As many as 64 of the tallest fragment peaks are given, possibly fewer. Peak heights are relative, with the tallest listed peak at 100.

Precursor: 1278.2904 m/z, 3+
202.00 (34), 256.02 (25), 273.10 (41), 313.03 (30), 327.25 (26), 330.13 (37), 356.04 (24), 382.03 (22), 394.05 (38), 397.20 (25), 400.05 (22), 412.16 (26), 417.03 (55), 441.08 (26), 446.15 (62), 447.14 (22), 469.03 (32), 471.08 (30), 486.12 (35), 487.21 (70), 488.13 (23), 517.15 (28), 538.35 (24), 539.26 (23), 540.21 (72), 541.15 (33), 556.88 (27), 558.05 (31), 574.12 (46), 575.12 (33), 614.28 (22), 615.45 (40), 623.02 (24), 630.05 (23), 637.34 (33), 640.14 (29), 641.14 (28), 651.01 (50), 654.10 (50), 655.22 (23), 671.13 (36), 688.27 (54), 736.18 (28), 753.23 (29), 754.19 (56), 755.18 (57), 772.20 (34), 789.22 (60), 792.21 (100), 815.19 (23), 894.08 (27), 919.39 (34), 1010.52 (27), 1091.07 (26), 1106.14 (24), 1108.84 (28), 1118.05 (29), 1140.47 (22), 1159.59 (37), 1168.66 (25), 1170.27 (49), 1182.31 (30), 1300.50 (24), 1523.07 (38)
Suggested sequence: SNAGSSALTPSGAVGSASNPITIDDFDAPLNLSMKPSDK 90%
Molecular formula: C162H262N44O61S
Calculated monoisotopic mass: 3831.8473 Da
Mass error: +0.5 ppm
Precursor neutral mass: 3831.849 Da
Fragment assignments:
202.00 34 b2
256.02 25 b3-NH3
273.10 41 b3
313.03 30 b4-NH3
327.25 26 ?
330.13 37 b4
356.04 24 ?
382.03 22 ?
394.05 38 ?
397.20 25 ?
400.05 22 b5-NH3
412.16 26 ?
417.03 55 b5
441.08 26 ?
446.15 62 y4
447.14 22 y4 isotope
469.03 32 ?
471.08 30 ?
486.12 35 b6-H2O
487.21 70 ?
488.13 23 ?
517.15 28 ?
538.35 24 ?
539.26 23 ?
540.21 72 ?
541.15 33 ?
556.88 27 ?
558.05 31 ?
574.12 46 y5
575.12 33 ?
614.28 22 ?
615.45 40 y11++
623.02 24 ?
630.05 23 ?
637.34 33 ?
640.14 29 ?
641.14 28 ?
651.01 50 y12++
654.10 50 ?
655.22 23 ?
671.13 36 ?
688.27 54 b8
736.18 28 ?
753.23 29 ?
754.19 56 ?
755.18 57 ?
772.20 34 ?
789.22 60 b9
792.21 100 y7
815.19 23 ?
894.08 27 ?
919.39 34 ?
1010.52 27 ?
1091.07 26 ?
1106.14 24 ?
1108.84 28 y20++
1118.05 29 ?
1140.47 22 ?
1159.59 37 ?
1168.66 25 y35+++
1170.27 49 ?
1182.31 30 ?
1300.50 24 y12
1523.07 38 y30++

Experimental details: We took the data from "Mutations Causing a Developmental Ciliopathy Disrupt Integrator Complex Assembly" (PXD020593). Species in the dataset: Drosophila melanogaster and Homo sapiens. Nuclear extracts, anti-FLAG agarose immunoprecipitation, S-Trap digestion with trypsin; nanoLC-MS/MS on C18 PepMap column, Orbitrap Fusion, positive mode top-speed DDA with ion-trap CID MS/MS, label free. Conditions of this sample: strain: S2. Cleaved with trypsin. Acquisition instrument: Orbitrap Fusion. Low-resolution MS/MS; allow 0.5 m/z on fragment masses.